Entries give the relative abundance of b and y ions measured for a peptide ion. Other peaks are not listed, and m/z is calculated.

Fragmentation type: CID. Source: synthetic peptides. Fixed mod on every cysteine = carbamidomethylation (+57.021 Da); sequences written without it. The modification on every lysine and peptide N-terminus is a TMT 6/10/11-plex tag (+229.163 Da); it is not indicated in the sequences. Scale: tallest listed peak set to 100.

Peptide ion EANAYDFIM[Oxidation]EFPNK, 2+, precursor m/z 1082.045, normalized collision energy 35
893.420(100) = b6
587.371(80) = y3
734.440(47) = y4
1040.489(40) = b7
1153.573(33) = b8
1270.670(33) = y8
1576.719(27) = b11
615.330(20) = b4
778.393(20) = b5
1010.518(20) = y6
1429.651(20) = b10
544.293(13) = b3
863.482(13) = y5
376.276(7) = y1
1300.608(7) = b9
1385.697(7) = y9
1548.761(7) = y10

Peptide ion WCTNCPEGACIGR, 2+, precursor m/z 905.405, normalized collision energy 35
859.409(100) = y8
633.314(70) = y6
1177.497(64) = b7
1394.561(56) = y12
951.401(48) = b5
791.371(47) = b4
1234.518(41) = b8
1133.483(31) = y10
1305.555(25) = b9
1019.440(24) = y9
576.292(23) = y5
416.250(19) = b1
1635.692(15) = b12
677.328(14) = b3
345.224(11) = y3
1465.586(11) = b10
505.255(9) = y4
1578.670(6) = b11
762.356(5) = y7
1048.454(5) = b6
697.784(4) = y12++
430.208(3) = y8++
617.769(3) = y11++
381.682(2) = y7++
567.245(2) = y10++

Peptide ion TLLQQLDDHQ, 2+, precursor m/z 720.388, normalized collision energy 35
1156.641(100) = b8
647.354(84) = b9++
1041.614(77) = b7
813.503(35) = b5
926.587(30) = b6
557.386(29) = b3
685.445(27) = b4
284.135(19) = y2
399.162(19) = y3
444.302(15) = b2
514.189(13) = y4
627.273(11) = y5
1293.700(9) = b9
996.474(8) = y8
331.218(7) = b1
1109.559(6) = y9
755.332(4) = y6
883.390(4) = y7
442.199(2) = y7++

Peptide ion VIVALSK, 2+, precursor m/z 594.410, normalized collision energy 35
859.581(100) = y6
647.429(84) = y4
746.497(84) = y5
329.239(74) = b1
442.323(70) = b2
541.391(69) = b3
576.392(61) = y3
463.308(53) = y2
612.428(46) = b4
725.512(35) = b5
376.276(32) = y1
812.544(19) = b6

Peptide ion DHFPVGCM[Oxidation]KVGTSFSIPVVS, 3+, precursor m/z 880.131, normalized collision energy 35
1119.576(100) = b16++
401.239(8) = y4
823.433(6) = b10++
1063.034(6) = b15++
835.456(5) = y8
1217.637(5) = b18++
851.944(4) = b11++
1019.518(4) = b14++
773.899(3) = b9++
825.446(2) = b5
1079.068(2) = y18++
345.197(1) = b1
629.324(1) = b3
725.429(1) = y12++
902.468(1) = b12++